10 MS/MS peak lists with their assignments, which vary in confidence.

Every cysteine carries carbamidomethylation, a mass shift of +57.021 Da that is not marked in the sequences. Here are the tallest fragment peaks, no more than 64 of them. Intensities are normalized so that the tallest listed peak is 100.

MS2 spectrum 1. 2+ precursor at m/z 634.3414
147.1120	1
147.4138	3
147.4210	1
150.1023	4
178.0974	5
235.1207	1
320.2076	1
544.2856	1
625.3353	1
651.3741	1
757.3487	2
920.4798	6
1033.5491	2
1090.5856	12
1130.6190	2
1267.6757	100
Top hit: not identified

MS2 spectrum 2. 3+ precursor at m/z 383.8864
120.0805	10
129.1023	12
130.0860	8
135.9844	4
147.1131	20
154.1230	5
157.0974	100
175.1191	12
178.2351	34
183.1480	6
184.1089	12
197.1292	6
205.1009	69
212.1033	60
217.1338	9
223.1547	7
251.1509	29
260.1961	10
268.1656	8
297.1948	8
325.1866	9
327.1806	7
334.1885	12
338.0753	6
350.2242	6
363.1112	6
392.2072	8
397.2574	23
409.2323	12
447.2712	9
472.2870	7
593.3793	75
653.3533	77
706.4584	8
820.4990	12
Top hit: TMPNLPVHLK
Confidence: 0.95
Other contenders: none in contention
Protein's organism: Trichoplusia ni
Assignments: 593.3793 -> y5, 205.1009 -> a2, 397.2574 -> y3, 147.1131 -> y1, 334.1885 -> int(PVH), 820.4990 -> y7, 129.1023 -> y1-H2O, 260.1961 -> y2, 447.2712 -> int(LPVH), 325.1866 -> int(PNL), 706.4584 -> y6, 130.0860 -> y1-NH3, 297.1948 -> y5++

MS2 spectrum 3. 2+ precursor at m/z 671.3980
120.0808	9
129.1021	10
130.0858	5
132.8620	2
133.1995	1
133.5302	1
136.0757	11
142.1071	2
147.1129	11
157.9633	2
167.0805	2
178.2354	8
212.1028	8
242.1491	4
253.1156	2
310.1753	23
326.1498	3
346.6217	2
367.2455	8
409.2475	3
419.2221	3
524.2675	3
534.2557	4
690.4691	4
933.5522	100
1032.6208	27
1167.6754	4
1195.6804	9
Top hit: no confident match

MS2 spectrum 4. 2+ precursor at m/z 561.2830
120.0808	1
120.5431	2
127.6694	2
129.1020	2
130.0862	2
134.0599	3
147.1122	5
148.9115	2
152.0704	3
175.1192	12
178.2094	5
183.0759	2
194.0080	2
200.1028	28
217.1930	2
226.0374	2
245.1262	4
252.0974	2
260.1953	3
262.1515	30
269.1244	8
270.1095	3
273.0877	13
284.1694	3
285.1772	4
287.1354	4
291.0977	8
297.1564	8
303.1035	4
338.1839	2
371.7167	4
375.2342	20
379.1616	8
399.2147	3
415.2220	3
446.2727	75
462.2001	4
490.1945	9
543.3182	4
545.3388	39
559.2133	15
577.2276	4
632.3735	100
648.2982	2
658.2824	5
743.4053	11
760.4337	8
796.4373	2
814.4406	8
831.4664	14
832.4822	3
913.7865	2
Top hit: none found

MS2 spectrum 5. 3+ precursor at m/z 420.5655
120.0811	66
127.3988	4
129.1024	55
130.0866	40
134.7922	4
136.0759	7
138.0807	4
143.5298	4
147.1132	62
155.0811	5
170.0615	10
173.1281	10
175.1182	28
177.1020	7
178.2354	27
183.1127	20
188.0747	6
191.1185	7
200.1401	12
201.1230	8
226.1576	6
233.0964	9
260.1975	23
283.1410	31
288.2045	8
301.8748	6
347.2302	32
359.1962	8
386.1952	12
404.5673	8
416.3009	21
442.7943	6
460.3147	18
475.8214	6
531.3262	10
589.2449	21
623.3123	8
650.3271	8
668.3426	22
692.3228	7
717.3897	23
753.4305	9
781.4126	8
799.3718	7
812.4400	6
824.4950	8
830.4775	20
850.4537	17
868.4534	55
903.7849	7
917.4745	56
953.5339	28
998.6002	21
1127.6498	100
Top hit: no reliable match

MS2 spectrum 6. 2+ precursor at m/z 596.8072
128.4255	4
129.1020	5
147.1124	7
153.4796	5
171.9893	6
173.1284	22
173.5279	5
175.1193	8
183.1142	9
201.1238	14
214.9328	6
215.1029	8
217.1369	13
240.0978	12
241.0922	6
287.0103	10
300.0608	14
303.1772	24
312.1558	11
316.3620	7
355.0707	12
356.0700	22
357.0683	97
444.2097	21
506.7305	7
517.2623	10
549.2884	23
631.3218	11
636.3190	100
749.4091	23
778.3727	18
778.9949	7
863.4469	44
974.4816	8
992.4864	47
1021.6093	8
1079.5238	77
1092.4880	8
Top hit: LSENISSSVEK
Confidence: 0.99
Other contenders: none in contention
Protein's organism: Trichoplusia ni
Assignments: 636.3190 -> y6, 1079.5238 -> y10, 992.4864 -> y9, 863.4469 -> y8, 549.2884 -> y5, 749.4091 -> y7, 173.1284 -> a2, 444.2097 -> b4, 201.1238 -> b2, 312.1558 -> b3-H2O, 183.1142 -> b2-H2O, 974.4816 -> y9-H2O, 147.1124 -> y1, 129.1020 -> y1-H2O

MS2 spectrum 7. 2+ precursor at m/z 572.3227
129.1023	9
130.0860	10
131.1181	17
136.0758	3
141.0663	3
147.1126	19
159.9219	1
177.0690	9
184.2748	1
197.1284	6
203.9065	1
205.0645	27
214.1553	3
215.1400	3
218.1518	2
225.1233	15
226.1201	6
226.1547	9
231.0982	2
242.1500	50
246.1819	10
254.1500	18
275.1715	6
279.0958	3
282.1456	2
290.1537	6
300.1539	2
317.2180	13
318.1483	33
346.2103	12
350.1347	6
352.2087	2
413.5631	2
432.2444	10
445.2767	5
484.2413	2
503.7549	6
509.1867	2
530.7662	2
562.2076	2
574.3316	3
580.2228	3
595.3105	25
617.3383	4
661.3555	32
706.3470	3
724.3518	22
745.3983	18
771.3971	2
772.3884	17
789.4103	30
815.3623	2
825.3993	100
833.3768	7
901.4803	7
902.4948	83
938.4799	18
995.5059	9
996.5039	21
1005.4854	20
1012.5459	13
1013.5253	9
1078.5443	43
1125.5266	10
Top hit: LQIQSEVAGAK
Confidence: 0.99
Other contenders: none in contention
Protein's organism: Trichoplusia ni
Assignments: 902.4948 -> y9, 242.1500 -> b2, 661.3555 -> y7, 789.4103 -> y8, 147.1126 -> y1, 772.3884 -> y8-NH3, 225.1233 -> b2-NH3, 1012.5459 -> y10-H2O, 346.2103 -> y4, 130.0860 -> y1-NH3, 1013.5253 -> y10-NH3, 129.1023 -> y1-H2O, 275.1715 -> y3, 445.2767 -> y5, 214.1553 -> a2, 771.3971 -> y8-H2O, 300.1539 -> int(EVA), 282.1456 -> int(EVA-H2O), 218.1518 -> y2

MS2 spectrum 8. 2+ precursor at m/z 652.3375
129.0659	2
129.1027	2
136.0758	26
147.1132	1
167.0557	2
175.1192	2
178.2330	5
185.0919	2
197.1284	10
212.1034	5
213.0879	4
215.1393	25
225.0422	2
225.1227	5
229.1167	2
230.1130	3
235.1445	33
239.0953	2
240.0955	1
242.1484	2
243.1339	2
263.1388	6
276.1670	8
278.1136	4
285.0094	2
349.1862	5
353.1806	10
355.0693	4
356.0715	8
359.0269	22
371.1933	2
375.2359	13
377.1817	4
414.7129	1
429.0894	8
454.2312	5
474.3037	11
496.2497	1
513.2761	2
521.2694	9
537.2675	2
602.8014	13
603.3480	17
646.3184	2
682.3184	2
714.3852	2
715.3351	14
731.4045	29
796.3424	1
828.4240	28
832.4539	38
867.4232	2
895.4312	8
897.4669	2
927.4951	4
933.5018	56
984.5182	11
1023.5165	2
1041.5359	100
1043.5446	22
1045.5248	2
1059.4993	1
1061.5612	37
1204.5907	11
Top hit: not identified

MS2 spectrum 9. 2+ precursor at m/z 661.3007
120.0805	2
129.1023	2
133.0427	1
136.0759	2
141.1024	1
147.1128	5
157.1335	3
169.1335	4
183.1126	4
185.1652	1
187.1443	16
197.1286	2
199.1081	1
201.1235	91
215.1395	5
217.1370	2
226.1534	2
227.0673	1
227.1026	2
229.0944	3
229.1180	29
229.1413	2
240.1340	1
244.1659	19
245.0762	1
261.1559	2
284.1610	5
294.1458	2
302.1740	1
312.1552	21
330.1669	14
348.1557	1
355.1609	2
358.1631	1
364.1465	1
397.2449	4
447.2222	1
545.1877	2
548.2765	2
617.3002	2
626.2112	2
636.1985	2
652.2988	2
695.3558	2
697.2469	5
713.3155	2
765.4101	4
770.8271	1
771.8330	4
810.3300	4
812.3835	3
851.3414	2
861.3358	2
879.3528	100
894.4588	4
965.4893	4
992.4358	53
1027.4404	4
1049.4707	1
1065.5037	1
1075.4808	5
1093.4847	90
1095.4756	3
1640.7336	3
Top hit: unknown

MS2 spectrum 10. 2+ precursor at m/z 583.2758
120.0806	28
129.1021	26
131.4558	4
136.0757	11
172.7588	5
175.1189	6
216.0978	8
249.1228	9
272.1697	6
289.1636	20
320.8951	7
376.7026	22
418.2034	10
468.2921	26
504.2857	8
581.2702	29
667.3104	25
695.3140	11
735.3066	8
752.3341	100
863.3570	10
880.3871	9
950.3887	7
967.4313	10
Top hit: none found

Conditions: Organisms in this study: Spodoptera frugiperda and Trichoplusia ni. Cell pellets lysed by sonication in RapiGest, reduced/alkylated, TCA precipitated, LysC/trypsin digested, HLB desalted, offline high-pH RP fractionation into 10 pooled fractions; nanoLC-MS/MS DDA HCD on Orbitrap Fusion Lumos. Protein digestion was performed with trypsin. Where isotope peaks gave a fragment's charge, it was converted to its singly charged m/z.